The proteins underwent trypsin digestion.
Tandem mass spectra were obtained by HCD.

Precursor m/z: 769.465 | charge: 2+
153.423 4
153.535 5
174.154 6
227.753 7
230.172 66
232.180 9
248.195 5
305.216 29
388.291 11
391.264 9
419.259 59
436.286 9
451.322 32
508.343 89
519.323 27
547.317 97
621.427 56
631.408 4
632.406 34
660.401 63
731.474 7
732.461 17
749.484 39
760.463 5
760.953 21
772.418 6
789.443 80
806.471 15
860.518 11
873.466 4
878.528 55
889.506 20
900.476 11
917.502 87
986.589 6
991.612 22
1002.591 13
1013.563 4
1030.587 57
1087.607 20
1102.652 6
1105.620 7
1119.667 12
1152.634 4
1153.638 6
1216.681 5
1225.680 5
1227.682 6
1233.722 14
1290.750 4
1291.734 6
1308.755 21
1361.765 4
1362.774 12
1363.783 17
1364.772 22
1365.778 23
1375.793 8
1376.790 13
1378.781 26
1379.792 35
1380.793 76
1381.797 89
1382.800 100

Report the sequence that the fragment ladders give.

With m/z 769.465 and charge 2+, the precursor has a neutral mass of 1536.915 Da.

From a start of water plus a proton (19.018), the y ions read from the C-terminal end:
y1 451.322: +432.304 = K(+304.21)
y2 508.343: +57.021 = G
y3 621.427: +113.084 = L/I
y4 749.484: +128.057 = Q
y5 878.528: +129.044 = E
y6 991.612: +113.084 = L/I
y7 1119.667: +128.055 = Q
Between the last y ion and the whole peptide (MH+): 418.26 = N with the terminal +304.21

We read the b series from the N-terminus, starting from a proton (1.007):
b1 419.259: +418.252 = N with the terminal +304.21
b2 547.317: +128.058 = Q
b3 660.401: +113.084 = L/I
b4 789.443: +129.042 = E
b5 917.502: +128.059 = Q
b6 1030.587: +113.085 = L/I
b7 1087.607: +57.020 = G
From the last b ion to the whole peptide (MH+ - H2O): 432.31 = K(+304.21)

The spectrum matches [TMTpro]-NQIEQLGK[TMTpro], whose calculated mass is 1536.912 Da. Caveat: nothing in these steps tells L from I.

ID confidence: near certain
Matched peaks:
305.216 → intact tag
391.264 → a1+
419.259 → b1+
451.322 → y1+
508.343 → y2+
519.323 → a2+
547.317 → b2+
621.427 → y3+
632.406 → a3+
660.401 → b3+
731.474 → y4-H2O+
732.461 → y4-NH3+
749.484 → y4+
760.463 → prec-H2O++
760.953 → prec-NH3++
772.418 → b4-NH3+
789.443 → b4+
860.518 → y5-H2O+
878.528 → y5+
889.506 → a5+
900.476 → b5-NH3+
917.502 → b5+
991.612 → y6+
1002.591 → a6+
1013.563 → b6-NH3+
1030.587 → b6+
1087.607 → b7+
1102.652 → y7-NH3+
1119.667 → y7+